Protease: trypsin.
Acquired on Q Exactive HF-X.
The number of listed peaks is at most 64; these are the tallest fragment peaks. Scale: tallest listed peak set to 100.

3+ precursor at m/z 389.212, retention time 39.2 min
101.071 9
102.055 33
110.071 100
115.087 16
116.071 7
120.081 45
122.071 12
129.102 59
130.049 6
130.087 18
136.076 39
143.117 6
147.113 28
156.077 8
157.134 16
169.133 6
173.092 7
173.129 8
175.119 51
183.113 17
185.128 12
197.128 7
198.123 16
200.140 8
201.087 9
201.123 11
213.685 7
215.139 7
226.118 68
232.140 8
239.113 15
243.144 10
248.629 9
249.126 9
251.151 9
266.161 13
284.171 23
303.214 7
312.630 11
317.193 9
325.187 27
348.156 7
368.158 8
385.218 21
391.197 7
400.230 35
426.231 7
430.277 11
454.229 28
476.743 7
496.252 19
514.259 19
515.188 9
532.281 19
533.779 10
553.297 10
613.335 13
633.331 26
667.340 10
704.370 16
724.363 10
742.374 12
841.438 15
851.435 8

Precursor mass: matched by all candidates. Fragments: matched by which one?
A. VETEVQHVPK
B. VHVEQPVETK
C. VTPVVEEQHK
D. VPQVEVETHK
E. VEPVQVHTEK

VPQVEVETHK, option D. Count of matched b and y ions: 2 for A, 2 for B, 4 for C, 11 for D and 5 for E.

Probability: 99%
Annotated peaks:
101.07: imm(Q)
102.06: imm(E)
110.07: imm(H)
129.10: y1-H2O
130.09: y1-NH3
147.11: y1
169.13: a2
197.13: b2
248.63: y4-H2O(2+)
266.16: y2-H2O
284.17: y2
325.19: b3
368.16: internal-ETH
385.22: y3
454.23: internal-PQVE
476.74: y8-NH3(2+)
496.25: y4-H2O
514.26: y4
533.78: y9(2+)
553.30: b5
613.34: y5
724.36: y6-H2O
742.37: y6
841.44: y7